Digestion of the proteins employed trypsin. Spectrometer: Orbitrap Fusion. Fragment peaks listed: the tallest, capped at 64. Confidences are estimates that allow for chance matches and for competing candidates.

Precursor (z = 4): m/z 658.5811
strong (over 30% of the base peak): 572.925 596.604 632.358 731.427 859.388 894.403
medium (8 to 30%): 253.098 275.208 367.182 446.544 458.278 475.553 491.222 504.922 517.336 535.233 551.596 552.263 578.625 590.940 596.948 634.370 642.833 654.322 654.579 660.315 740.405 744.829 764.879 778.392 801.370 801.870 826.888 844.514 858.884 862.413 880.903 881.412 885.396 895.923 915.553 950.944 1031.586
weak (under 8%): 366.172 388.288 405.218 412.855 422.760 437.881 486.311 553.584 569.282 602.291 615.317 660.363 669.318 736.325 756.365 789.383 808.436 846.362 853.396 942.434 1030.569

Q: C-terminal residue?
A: Lysine, i.e. K.

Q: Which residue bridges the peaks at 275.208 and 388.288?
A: Taking the difference yields 113.080, in agreement with leucine or isoleucine (L/I), residue mass 113.084.

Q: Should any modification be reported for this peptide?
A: Yes, modified as follows: oxidation on M5.

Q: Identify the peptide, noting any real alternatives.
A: HDIPM(ox)KDYHTFSLDALVDELKK (99%)

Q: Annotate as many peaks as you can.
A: 275.21 y2, 366.17 b3, 388.29 y3, 422.76 y7^2+, 458.28 y8^2+, 517.34 y4, 572.93 b14^3+, 596.60 b15^3+, 632.36 y5, 654.32 parent-NH3^4+, 731.43 y6, 736.33 b12-NH3^2+, 744.83 b12^2+, 789.38 b7-CH4SO, 801.37 b13^2+, 801.87 b13^2+ iso1, 808.44 y14^2+, 844.51 y7, 853.40 b7, 858.88 b14^2+, 885.40 b15-H2O^2+, 894.40 b15^2+, 915.55 y8, 942.43 b16-NH3^2+, 950.94 b16^2+, 1030.57 y9

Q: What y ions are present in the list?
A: y2, y3, y4, y5, y6, y7, y8, y9 and y14.

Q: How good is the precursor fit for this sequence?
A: The computed m/z is 658.5835; the error is therefore -3.7 ppm.

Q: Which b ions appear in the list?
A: b3, b7, b12, b13, b14, b15 and b16.